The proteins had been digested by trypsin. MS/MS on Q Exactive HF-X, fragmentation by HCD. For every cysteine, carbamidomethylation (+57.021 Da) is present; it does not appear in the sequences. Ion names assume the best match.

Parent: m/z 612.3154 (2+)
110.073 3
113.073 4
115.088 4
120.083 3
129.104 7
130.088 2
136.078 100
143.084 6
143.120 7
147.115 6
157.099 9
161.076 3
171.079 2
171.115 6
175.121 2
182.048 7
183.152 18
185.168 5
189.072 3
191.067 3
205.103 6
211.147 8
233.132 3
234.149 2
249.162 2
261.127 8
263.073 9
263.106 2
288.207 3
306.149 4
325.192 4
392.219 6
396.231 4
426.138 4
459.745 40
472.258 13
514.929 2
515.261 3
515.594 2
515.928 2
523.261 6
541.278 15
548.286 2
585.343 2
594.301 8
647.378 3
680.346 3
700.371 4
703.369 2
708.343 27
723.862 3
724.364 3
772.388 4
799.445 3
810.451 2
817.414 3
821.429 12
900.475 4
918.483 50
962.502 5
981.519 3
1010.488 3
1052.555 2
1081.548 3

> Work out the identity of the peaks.
115.09 = a2 | 129.10 = y1-H2O | 130.09 = y1-NH3 | 136.08 = immonium Y | 143.08 = b2 | 147.12 = y1 | 161.08 = int MG-CO | 183.15 = int PI-CO | 189.07 = int MG | 211.15 = int PI | 233.13 = int YP-CO | 234.15 = y2 | 261.13 = int YP | 306.15 = b3 | 325.19 = int PIN | 392.22 = y4 | 396.23 = int PINA | 459.75 = y9^2 | 523.26 = y5 | 541.28 = y10^2 | 594.30 = y6 | 708.34 = y7 | 821.43 = y8 | 900.48 = y9-H2O | 918.48 = y9 | 1081.55 = y10

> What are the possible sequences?
1. AAYPINAMGTSK: confident, 99%

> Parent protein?
UDP-glucose 4-epimerase (RAK27_08190, A0AAW9JPQ5, Carnobacterium maltaromaticum), residues 127 to 138.